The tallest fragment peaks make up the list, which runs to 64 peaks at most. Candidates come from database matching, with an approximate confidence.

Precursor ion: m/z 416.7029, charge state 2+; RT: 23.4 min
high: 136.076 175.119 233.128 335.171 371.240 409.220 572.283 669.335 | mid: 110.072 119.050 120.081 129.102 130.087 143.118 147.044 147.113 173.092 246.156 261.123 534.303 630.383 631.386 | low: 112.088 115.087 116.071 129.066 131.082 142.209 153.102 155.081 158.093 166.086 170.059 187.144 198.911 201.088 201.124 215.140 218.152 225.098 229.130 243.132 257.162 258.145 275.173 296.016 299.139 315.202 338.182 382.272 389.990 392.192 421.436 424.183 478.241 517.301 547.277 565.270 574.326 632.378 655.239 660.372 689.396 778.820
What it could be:
* YPYYAR	98%
Modified residues: none; Elemental formula: C41H53N9O10; Share of listed intensity explained: 69%; Source protein: EGF-like repeat and discoidin I-like domain-containing protein 3 (EDIL3, O43854); Protein positions: 190-195; Organism: Homo sapiens; Order not fixed by the main ion series: none
Peak identities:
m/z 112.088: imm(R-NH3)
m/z 136.076: imm(Y)
m/z 158.093: y1-NH3+
m/z 175.119: y1+
m/z 229.130: y2-NH3+
m/z 233.128: a2+
m/z 246.156: y2+
m/z 261.123: b2+
m/z 335.171: y5++
m/z 392.192: y3-NH3+
m/z 409.220: y3+
m/z 424.183: b3+
m/z 572.283: y4+
m/z 669.335: y5+

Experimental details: The specimen is from Homo sapiens. Spectra were acquired by HCD fragmentation.